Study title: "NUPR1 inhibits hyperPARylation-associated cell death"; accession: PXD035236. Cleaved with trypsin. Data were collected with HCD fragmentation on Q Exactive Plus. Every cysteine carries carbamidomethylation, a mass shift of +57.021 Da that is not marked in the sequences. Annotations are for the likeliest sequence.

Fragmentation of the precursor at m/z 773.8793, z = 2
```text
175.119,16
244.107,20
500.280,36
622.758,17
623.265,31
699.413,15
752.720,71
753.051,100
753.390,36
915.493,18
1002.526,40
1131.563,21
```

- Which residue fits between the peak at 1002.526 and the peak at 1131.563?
  Between the peaks lies a gap of 129.037, matching glutamate (E), for which the residue mass is 129.043.

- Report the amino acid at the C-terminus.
  Arginine, i.e. R.

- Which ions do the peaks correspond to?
  * 175.119 = y1 +R
* 500.280 = y4 +PEV
* 699.413 = y6 +AK
* 915.493 = y8 +SE
* 1002.526 = y9 +S
* 1131.563 = y10 +E
* 244.107 = b2 +GW

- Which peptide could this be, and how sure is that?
  GWTAESSEAKPEVR (confident, 99%)